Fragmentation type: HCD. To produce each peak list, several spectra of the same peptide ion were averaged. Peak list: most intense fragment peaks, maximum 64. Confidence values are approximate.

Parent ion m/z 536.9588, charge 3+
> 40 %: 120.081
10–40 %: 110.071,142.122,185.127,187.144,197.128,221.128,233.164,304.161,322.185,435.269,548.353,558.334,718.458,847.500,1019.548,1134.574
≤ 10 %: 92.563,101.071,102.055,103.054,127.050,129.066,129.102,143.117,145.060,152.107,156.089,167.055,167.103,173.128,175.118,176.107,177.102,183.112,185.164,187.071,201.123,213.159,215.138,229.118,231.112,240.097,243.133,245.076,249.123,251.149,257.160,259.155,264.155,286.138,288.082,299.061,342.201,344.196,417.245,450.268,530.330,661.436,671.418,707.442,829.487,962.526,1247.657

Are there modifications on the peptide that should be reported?
Yes, the peptide has a heavy SILAC label on R14.

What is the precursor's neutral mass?
The expression (m/z − 1.00728) × 3 evaluates to 1607.855 Da.

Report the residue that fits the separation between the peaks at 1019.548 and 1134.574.
For a gap of 115.026, the match is aspartate (D), with residue mass 115.027.

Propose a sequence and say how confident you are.
ITFIDGDEGILLHR[Label:13C(6)15N(4)]
How sure: 99%
Alternative assignments: -

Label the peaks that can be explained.
- 102.055: immonium E
- 110.071: immonium H
- 120.081: immonium F
- 185.127: y1
- 187.071: internal EG
- 187.144: a2
- 197.128: b2-H2O
- 201.123: internal ID-CO
- 215.138: b2
- 221.128: internal TF-CO
- 229.118: internal ID
- 231.112: internal TF-H2O
- 245.076: internal DE
- 249.123: internal TF
- 251.149: internal LH
- 286.138: internal IDG
- 288.082: internal DGD
- 322.185: y2
- 344.196: b3-H2O
- 435.269: y3
- 548.353: y4
- 661.436: y5
- 718.458: y6
- 829.487: y7-H2O
- 847.500: y7
- 962.526: y8
- 1019.548: y9
- 1134.574: y10
- 1247.657: y11

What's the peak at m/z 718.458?
The ion observed at m/z 718.458 is y6. It represents the last 6 residues (GILLHR), charge 1+.

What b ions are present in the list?
b2.